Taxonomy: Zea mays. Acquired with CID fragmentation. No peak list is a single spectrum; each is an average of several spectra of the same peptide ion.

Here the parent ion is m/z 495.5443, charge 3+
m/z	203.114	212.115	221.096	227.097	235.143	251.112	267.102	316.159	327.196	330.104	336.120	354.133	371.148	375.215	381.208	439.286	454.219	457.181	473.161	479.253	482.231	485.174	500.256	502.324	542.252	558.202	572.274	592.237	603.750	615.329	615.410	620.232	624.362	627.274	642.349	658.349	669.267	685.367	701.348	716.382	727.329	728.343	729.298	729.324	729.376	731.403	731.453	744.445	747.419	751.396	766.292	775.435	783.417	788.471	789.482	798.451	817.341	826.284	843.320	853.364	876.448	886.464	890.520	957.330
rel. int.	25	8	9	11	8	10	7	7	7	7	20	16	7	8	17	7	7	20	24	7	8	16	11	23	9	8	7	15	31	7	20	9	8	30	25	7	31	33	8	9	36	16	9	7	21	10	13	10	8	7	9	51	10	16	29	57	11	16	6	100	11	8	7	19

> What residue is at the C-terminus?
It is lysine (K).

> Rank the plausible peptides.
{"FMSEHPEMDFSK": 0.99}

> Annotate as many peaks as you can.
* 336.12 = int SEH-H2O
* 354.13 = int SEH
* 381.21 = y3
* 473.16 = int PEMD
* 485.17 = int MSEH
* 603.75 = y10++
* 620.23 = int PEMDF
* 627.27 = y5
* 669.27 = y11++
* 729.30 = b6
* 853.36 = y7

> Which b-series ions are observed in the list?
b6.

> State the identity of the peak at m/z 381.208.
m/z 381.208 is due to y3, that is, the last 3 residues (FSK), charge 1+.

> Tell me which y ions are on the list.
y3, y5, y7, y10 and y11.